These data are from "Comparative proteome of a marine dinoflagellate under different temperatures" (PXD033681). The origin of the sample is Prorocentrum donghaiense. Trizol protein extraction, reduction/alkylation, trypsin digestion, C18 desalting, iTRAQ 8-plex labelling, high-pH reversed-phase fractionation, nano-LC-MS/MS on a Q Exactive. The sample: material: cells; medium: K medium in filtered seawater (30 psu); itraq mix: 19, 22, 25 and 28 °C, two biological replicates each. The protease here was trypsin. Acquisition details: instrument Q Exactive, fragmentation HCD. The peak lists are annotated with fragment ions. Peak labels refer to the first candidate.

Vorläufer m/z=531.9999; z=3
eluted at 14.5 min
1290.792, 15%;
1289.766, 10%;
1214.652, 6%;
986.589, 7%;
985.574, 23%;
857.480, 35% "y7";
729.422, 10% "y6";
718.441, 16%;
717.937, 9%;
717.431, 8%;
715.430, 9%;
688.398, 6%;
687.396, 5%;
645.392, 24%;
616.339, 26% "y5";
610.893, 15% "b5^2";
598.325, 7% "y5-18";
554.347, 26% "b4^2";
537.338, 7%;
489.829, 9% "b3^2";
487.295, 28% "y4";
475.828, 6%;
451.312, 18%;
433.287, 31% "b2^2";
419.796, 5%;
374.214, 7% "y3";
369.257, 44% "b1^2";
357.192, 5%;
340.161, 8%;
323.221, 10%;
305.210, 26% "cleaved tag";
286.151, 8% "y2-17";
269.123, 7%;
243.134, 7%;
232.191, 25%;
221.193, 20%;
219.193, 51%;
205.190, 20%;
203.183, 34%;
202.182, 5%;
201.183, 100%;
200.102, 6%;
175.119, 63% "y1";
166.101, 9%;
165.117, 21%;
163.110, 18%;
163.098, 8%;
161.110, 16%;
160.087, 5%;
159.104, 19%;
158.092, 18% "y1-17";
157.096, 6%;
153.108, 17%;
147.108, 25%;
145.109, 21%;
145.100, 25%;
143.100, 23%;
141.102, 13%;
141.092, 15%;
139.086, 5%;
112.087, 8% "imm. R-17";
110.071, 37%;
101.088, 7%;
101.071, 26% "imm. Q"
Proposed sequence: (itraq8)-K(itraq8)QIELAQR, high
PTMs: an iTRAQ 8-plex tag on the N-terminus and an iTRAQ 8-plex tag on K1
Theoretical neutral mass: 1592.9823 Da
Mass error: -2.8 ppm
Share of listed intensity explained: 34%
Cleavages seen: 6 of 7
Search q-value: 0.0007
From protein: Uncharacterized protein (PCOR1329_LOCUS23394, A0ABN9RSR9)
Residues: 163-170
Precursor neutral mass: 1592.978 Da
Residues whose order the peaks leave open: A6-Q7